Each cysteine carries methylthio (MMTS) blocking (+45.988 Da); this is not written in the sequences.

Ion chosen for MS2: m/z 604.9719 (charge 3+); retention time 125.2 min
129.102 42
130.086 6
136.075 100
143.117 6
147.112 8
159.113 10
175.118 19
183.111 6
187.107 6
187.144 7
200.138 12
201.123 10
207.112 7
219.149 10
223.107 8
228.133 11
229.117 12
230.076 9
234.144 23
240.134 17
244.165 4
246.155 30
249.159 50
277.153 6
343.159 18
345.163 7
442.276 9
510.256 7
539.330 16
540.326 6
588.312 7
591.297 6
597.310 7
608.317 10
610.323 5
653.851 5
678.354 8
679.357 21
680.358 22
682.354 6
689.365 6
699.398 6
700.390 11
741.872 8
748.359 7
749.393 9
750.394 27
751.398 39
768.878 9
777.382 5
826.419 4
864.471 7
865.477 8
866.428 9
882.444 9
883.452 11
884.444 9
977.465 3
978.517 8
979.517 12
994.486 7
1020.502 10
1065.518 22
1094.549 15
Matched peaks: 129.102 is y_1-H2O+ | 130.086 is y_1-NH3+ | 136.075 is Y immonium | 147.112 is y_1+ | 234.144 is y_2+ | 249.159 is a_2+ | 277.153 is b_2+ | 591.297 is y_5+ | 597.310 is y_10++ | 653.851 is y_11++ | 768.878 is y_13++ | 866.428 is y_7+ | 994.486 is y_8+ | 1065.518 is y_9+ | 1094.549 is b_9+
Potential peptides: {"YLDDLKAQFQELDSK": "near certain, 99%"}
Modifications: none
Elemental formula: C81H125N19O28
Calculated mass: 1811.8941 Da
Error: -0.2 ppm
Share of listed intensity explained: 38%
Cleavages seen: 10 of 14
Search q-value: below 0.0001
Measured neutral mass: 1811.894 Da

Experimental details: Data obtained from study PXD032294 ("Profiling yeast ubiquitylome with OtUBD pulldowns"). Origin (species): Saccharomyces cerevisiae. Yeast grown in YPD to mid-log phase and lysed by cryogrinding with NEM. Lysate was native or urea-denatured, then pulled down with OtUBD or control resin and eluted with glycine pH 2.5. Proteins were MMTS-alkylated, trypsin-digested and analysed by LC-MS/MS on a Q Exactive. Sample conditions: material: whole cell lysate, affinity pulldown eluate; medium: YPD; time: mid-exponential phase. The digestion used trypsin. MS/MS acquired on Q Exactive.